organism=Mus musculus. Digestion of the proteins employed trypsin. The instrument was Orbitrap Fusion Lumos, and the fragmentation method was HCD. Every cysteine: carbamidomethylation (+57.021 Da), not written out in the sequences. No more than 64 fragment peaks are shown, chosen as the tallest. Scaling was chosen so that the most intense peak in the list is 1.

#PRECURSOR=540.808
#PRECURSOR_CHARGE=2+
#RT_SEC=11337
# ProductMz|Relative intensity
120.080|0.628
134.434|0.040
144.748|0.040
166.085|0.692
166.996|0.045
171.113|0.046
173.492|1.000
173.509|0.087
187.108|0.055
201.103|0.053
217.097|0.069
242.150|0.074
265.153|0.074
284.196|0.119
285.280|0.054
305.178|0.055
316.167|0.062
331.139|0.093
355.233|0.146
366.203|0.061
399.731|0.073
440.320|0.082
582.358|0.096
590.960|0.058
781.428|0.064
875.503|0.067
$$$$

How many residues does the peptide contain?
Peptide length = 10 residues.

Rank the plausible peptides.
LGLALNFSVF, probability 99%

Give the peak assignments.
imm. F: 120.080
y1: 166.085
b2: 171.113
int(SV): 187.108
int(GLA): 242.150
y2: 265.153
b3: 284.196
b4: 355.233
b6: 582.358